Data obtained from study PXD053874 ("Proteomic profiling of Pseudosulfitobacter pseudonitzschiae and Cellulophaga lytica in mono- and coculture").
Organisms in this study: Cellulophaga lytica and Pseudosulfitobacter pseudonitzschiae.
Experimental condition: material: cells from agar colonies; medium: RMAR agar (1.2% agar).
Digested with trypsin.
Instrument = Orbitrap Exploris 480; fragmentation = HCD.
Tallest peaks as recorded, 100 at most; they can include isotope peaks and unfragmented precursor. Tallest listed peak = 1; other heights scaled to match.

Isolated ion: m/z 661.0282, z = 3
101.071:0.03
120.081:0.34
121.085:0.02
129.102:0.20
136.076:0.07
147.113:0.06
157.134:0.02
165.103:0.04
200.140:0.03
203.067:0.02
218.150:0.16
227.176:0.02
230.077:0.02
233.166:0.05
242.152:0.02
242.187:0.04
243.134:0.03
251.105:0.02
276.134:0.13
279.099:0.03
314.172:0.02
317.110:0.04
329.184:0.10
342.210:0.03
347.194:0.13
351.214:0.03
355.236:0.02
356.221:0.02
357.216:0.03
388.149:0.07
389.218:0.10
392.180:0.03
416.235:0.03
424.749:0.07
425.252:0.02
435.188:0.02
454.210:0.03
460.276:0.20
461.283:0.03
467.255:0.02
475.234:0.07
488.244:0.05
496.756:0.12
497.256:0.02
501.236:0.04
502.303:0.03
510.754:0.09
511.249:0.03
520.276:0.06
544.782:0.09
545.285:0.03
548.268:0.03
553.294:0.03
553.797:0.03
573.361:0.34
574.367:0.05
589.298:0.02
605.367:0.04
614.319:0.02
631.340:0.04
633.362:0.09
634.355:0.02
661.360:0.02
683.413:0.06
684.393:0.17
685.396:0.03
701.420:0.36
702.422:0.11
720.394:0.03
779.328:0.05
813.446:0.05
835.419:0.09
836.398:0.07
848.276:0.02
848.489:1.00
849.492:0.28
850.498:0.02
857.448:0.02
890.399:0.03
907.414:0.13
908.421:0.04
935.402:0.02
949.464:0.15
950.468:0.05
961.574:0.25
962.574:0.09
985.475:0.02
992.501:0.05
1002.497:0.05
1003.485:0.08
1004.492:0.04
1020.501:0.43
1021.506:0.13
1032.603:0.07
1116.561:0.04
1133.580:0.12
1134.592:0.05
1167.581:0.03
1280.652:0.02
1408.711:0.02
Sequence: IKDYISDNALFQLLEAK (0.99)
Error: +3.0 ppm
Share of listed intensity explained: 85%
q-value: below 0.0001
Source protein: Gliding motility associated protein GldN (Celly_0756, F0RCB1)
Measured neutral mass: 1980.063 Da
Order taken from the database: I1-K2
Annotated peaks: 147.113 [y1] | 218.150 [y2] | 347.194 [y3] | 460.276 [y4] | 573.361 [y5] | 701.420 [y6] | 351.214 [y6 2+] | 848.489 [y7] | 424.749 [y7 2+] | 961.574 [y8] | 1032.603 [y9] | 631.340 [y11 2+] | 242.187 [b2] | 357.216 [b3] | 520.276 [b4] | 633.362 [b5] | 720.394 [b6] | 835.419 [b7] | 949.464 [b8] | 475.234 [b8 2+] | 1020.501 [b9] | 510.754 [b9 2+] | 1133.580 [b10] | 1280.652 [b11] | 1408.711 [b12] | 129.102 [y1-H2O] | 200.140 [y2-H2O] | 329.184 [y3-H2O] | 683.413 [y6-H2O] | 684.393 [y6-NH3] | 342.210 [y6-H2O 2+] | 416.235 [y7-NH3 2+] | 1002.497 [b9-H2O] | 1003.485 [b9-NH3] | 1116.561 [b10-NH3] | 605.367 [a5] | 992.501 [a9] | 203.067 [internal SD] | 227.176 [internal LL] | 230.077 [internal DN] | 242.152 [internal QL] | 243.134 [internal LE] | 251.105 [internal DY-CO] | 276.134 [internal FQ] | 279.099 [internal DY] | 314.172 [internal LEA] | 317.110 [internal SDN] | 355.236 [internal QLL] | 356.221 [internal LLE] | 388.149 [internal SDNA] | 389.218 [internal LFQ] | 392.180 [internal DYI] | 502.303 [internal LFQL] | 101.071 [Q immonium] | 120.081 [F immonium] | 136.076 [Y immonium] | 121.085 [F immonium 13C] | 425.252 [y7 2+ 13C] | 461.283 [y4 13C] | 574.367 [y5 13C] | 685.396 [y6-NH3 13C] | 702.422 [y6 13C] | 849.492 [y7 13C] | 850.498 [y7 13C2] | 950.468 [b8 13C] | 962.574 [y8 13C] | 1004.492 [b9-NH3 13C] | 1021.506 [b9 13C] | 1134.592 [b10 13C]